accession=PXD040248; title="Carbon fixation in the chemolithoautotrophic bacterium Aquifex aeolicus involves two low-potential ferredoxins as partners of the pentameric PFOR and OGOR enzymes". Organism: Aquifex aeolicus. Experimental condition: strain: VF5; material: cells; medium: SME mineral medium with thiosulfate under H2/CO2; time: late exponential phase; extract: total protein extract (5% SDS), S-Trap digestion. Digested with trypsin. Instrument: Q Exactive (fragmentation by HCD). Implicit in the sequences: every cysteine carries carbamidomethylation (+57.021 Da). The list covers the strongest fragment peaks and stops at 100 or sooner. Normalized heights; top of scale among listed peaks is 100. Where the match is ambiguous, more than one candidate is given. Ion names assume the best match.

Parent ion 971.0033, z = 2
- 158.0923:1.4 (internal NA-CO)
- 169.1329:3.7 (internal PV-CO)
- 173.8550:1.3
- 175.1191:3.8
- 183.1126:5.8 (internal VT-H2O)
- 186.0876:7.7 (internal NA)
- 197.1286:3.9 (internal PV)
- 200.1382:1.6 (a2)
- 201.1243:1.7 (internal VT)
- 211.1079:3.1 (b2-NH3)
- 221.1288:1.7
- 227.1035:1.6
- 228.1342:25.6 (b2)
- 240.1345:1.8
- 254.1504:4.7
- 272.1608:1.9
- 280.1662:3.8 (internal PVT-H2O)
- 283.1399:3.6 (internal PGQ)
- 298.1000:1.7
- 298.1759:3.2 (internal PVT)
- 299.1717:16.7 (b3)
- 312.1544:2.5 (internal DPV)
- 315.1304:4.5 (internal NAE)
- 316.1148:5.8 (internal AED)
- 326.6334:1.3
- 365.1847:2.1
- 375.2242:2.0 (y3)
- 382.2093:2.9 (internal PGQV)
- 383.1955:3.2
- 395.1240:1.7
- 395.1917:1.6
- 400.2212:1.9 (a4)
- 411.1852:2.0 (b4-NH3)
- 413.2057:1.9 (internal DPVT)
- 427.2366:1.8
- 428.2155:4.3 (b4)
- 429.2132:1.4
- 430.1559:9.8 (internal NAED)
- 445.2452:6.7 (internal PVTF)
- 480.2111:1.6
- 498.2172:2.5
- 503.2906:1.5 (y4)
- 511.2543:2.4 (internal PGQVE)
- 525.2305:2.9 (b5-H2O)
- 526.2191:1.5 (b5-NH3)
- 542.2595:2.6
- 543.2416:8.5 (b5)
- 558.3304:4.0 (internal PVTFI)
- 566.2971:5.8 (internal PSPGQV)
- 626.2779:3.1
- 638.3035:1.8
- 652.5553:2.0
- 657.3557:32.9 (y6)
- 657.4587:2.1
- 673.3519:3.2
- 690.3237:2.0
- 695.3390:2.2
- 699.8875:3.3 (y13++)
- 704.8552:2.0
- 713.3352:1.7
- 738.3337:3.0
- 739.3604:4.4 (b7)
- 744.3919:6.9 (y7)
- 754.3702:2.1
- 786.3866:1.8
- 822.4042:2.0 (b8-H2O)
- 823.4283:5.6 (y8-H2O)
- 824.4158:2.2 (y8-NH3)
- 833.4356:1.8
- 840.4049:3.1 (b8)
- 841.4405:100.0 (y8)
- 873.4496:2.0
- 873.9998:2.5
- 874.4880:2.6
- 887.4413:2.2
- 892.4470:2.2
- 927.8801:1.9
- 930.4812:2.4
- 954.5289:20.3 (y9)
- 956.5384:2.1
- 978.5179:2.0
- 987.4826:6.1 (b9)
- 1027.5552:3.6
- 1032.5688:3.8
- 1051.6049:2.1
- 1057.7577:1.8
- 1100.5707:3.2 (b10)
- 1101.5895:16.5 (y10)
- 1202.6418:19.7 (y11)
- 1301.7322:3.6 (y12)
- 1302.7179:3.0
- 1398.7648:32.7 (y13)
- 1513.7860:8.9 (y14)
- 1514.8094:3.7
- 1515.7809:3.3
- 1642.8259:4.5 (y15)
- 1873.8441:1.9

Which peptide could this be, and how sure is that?
INAEDPVTFIPSPGQVEK (99%)

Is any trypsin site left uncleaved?
Missed cleavages: none.

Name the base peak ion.
The peak at m/z 841.4405 belongs to y8, i.e. the last 8 residues (PSPGQVEK), charge 1+.

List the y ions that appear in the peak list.
y3, y4, y6, y7, y8, y9, y10, y11, y12, y13, y14 and y15.